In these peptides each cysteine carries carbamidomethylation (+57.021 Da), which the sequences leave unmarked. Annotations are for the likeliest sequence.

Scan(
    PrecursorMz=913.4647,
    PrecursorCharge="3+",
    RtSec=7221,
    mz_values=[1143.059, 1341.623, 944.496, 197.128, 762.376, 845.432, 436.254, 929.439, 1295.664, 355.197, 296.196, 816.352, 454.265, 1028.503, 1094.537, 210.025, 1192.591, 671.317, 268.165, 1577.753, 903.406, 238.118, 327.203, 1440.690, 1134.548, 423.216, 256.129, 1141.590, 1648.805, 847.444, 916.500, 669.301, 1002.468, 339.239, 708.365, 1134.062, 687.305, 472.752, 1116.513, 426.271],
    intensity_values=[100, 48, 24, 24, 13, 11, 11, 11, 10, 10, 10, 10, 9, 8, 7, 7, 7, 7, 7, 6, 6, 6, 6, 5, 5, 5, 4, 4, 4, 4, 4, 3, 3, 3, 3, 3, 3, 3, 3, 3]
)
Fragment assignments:
m/z 669.30: y_5
m/z 903.41: y_7 +SF
m/z 1002.47: y_8 +V
m/z 1116.51: y_9 +N
m/z 1341.62: y_11 +PQ
m/z 671.32: y_11++
m/z 1440.69: y_12 +V
m/z 1577.75: y_13 +H
m/z 1094.54: y_19++
m/z 1143.06: y_20++ +P
m/z 1192.59: y_21++ +V
m/z 256.13: b_3 +GTP
m/z 355.20: b_4 +V
m/z 454.27: b_5 +V
m/z 1134.06: y_20-H2O++
m/z 1134.55: y_20-NH3++
m/z 238.12: b_3-H2O
m/z 436.25: b_5-H2O
m/z 327.20: a_4
m/z 426.27: a_5
m/z 197.13: int. PV
m/z 296.20: int. PVV
Potential peptides:
1) GTPVVPPLQSNAHVPQNVSFYEMAR | secure
Modifications: none; Precursor neutral mass: 2737.372 Da

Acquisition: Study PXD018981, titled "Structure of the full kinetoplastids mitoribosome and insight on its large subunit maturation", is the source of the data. Organisms in this study: Leishmania tarentolae and Trypanosoma cruzi cruzi. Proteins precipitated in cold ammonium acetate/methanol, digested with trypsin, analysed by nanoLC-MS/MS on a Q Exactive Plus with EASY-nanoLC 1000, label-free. Protein cleavage by trypsin.